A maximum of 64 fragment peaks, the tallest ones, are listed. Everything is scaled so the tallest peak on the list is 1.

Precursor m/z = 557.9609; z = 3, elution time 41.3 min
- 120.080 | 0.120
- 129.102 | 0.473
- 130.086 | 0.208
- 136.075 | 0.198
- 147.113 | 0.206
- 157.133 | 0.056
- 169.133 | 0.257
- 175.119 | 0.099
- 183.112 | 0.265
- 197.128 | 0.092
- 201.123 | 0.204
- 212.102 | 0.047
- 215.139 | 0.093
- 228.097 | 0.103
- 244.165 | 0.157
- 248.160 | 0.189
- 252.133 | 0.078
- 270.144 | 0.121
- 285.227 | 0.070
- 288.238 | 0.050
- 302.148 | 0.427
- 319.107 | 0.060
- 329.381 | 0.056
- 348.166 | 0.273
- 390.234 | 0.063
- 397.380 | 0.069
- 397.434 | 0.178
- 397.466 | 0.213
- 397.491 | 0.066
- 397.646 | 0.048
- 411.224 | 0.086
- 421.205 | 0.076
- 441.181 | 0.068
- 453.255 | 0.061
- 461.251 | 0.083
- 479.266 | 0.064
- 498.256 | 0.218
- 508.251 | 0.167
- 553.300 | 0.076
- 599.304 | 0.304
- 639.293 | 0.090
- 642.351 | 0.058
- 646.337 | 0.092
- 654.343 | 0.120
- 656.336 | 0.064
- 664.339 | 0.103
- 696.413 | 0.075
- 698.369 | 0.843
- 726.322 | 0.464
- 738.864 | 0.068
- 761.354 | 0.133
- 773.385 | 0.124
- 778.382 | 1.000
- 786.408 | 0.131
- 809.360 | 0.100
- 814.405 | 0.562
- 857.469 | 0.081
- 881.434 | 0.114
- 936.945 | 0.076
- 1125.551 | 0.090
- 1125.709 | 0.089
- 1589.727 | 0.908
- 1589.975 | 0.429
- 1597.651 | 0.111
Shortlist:
* IDLHGQNPVVTSYTK | almost certain, 99%
Mods: none; Formula: C74H118N20O24; Precursor error: -1.1 ppm; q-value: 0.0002; Protein's organism: Schistosoma mansoni; Order not shown by the fragments: I1-H4, G5-Q6, P8-V9
Interpreted peaks: [(778.382, "b7+"), (698.369, "y6+"), (129.102, "y1-H2O+"), (599.304, "y5+"), (498.256, "y4+"), (130.086, "y1-NH3+"), (147.113, "y1+"), (201.123, "a2+"), (136.075, "imm Y"), (248.160, "y2+"), (761.354, "b7-NH3+"), (664.339, "b6+"), (646.337, "b6-H2O+"), (411.224, "y3+"), (461.251, "b4-H2O+"), (479.266, "b4+")]

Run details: The sample was obtained from Schistosoma mansoni. Sample details: material: esophageal fragment of adult worm; time: adult, 45 days after mouse infection. Peptides were generated by digestion with trypsin. MS instrument: Q Exactive HF.